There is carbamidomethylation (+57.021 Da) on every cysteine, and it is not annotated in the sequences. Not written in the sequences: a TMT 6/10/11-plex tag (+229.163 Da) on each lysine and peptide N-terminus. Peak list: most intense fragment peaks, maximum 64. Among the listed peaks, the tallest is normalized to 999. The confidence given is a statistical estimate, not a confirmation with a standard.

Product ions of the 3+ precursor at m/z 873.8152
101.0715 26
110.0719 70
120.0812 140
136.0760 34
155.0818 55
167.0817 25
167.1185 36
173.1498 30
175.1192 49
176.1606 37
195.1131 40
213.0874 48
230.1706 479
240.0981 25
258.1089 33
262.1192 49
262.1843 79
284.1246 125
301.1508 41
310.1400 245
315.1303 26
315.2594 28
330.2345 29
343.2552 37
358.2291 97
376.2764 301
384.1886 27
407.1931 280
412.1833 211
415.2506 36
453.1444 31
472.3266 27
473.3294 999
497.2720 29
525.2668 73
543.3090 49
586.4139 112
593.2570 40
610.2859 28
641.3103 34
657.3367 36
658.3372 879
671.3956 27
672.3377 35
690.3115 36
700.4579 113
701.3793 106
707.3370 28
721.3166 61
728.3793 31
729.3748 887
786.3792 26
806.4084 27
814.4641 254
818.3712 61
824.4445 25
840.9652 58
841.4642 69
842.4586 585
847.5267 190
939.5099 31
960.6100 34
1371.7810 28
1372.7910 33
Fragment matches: 376.2764 [y(1)], 473.3294 [y(2)], 586.4139 [y(3)], 700.4579 [y(4)], 847.5267 [y(5)], 960.6100 [y(6)], 1371.7810 [y(10)], 840.9652 [y(13)++], 358.2291 [b(1)], 415.2506 [b(2)], 543.3090 [b(3)], 658.3372 [b(4)], 729.3748 [b(5)], 842.4586 [b(6)], 939.5099 [b(7)], 641.3103 [b(4)-NH3], 824.4445 [b(6)-H2O], 330.2345 [a(1)], 701.3793 [a(5)], 814.4641 [a(6)], 155.0818 [int PG], 167.1185 [int PP-CO], 195.1131 [int PP], 213.0874 [int PD], 240.0981 [int EQ-H2O], 258.1089 [int EQ], 262.1192 [int FN], 284.1246 [int PGE], 310.1400 [int PPD], 315.1303 [int QDA], 407.1931 [int PPPD], 412.1833 [int PGEQ], 525.2668 [int PGEQI], 593.2570 [int PPDPGE], 672.3377 [int PGEQIF], 101.0715 [Imm-Q], 120.0812 [Imm-F], 230.1706 [intact tag], 841.4642 [y(13)++ 13C], 1372.7910 [y(10) 13C]
Proposed peptide: QGQDAIPPPDPGEQIFNLPK, 0.99
Mods: only the fixed ones
Calculated mass: 2618.4110 Da
Intensity explained: 88%
Backbone bonds with an ion: 14 of 19
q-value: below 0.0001
Source protein: Microtubule-associated protein RP/EB family member 2 (Mapre2, Q8R001)
Location: 173-192
Precursor neutral mass: 2618.424 Da

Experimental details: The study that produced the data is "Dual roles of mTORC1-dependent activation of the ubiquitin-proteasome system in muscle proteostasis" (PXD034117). Organism of origin: Mus musculus. Conditions of this sample: material: skeletal muscle. The proteins underwent trypsin digestion. Instrument used: Q Exactive HF.